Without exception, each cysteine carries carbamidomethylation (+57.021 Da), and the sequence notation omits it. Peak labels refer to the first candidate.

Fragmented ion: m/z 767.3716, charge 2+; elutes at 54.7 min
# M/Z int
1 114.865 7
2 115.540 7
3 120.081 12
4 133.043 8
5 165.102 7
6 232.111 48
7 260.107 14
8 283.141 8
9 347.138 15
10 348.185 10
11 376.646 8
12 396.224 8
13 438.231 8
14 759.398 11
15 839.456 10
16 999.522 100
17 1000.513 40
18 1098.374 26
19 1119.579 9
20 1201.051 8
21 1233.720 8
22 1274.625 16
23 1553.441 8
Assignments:
mz,ion
999.522,y10
1274.625,y13 +SST
260.107,b2 +CV
347.138,b3 +S
133.043,a1
232.111,a2
Peptide call: CVSSTPAGSIEAQAR
Confidence: weak
Neutral mass: 1532.729 Da

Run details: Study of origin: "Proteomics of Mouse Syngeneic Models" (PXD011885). The material is from Mus musculus. Conditions of this sample: strain: 4T1; tumor type: breast cancer; extract: membrane-enriched fraction. The peptides result from digestion with trypsin. The fragmentation method was HCD, and the measurements were made on Q Exactive.